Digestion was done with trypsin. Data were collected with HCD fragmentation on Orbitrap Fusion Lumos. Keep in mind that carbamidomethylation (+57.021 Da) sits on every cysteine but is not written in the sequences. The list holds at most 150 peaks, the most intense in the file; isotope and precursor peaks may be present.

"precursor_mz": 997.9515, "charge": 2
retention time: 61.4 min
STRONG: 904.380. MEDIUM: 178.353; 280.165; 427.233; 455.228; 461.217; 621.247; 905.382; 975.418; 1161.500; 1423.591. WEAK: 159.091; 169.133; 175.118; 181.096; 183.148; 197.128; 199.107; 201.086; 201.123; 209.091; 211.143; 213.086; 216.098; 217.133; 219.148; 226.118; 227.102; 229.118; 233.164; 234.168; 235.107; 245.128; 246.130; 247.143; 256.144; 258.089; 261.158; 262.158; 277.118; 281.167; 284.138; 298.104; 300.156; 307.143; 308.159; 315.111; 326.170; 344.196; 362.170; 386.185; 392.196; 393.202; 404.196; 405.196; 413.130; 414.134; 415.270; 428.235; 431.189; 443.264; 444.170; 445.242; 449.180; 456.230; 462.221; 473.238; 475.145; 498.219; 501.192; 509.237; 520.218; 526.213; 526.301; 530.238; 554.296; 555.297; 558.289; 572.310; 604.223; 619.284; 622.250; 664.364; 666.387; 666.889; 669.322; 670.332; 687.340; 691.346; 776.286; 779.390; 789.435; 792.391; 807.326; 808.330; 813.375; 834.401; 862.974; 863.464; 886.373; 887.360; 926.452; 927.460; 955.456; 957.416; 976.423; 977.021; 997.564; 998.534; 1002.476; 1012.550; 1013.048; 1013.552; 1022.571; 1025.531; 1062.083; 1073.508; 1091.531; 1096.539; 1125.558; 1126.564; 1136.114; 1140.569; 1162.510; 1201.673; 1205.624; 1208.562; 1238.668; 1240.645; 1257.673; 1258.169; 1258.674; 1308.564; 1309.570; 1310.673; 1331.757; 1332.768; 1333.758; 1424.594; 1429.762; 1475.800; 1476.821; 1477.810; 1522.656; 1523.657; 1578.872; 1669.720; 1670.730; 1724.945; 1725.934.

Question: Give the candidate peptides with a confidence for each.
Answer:
1. EPVFVDFWAPWCGPCK (secure)

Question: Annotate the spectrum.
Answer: 307.143 is y2 | 404.196 is y3 | 461.217 is y4 | 621.247 is y5 | 807.326 is y6 | 904.380 is y7 | 975.418 is y8 | 1161.500 is y9 | 1308.564 is y10 | 1423.591 is y11 | 1522.656 is y12 | 1669.720 is y13 | 227.102 is b2 | 326.170 is b3 | 473.238 is b4 | 572.310 is b5 | 687.340 is b6 | 834.401 is b7 | 386.185 is y3-H2O | 604.223 is y5-NH3 | 887.360 is y7-NH3 | 209.091 is b2-H2O | 308.159 is b3-H2O | 455.228 is b4-H2O | 554.296 is b5-H2O | 669.322 is b6-H2O | 1002.476 is b8-H2O | 1073.508 is b9-H2O | 199.107 is a2 | 445.242 is a4 | 169.133 is internal-PV-CO | 197.128 is internal-PV | 219.148 is internal-VF-CO | 247.143 is internal-VF | 256.144 is internal-PW-CO | 258.089 is internal-PC | 284.138 is internal-PW | 315.111 is internal-CGP | 344.196 is internal-PVF | 362.170 is internal-FVD | 443.264 is internal-PVFV | 444.170 is internal-PWC | 449.180 is internal-DFW | 475.145 is internal-CGPC | 501.192 is internal-PWCG | 509.237 is internal-FVDF | 520.218 is internal-DFWA | 558.289 is internal-PVFVD | 159.091 is Imm-W | 405.196 is y3 13C | 456.230 is b4-H2O 13C | 462.221 is y4 13C | 555.297 is b5-H2O 13C | 622.250 is y5 13C | 808.330 is y6 13C | 905.382 is y7 13C | 976.423 is y8 13C | 1162.510 is y9 13C | 1309.570 is y10 13C | 1424.594 is y11 13C | 1523.657 is y12 13C | 1670.730 is y13 13C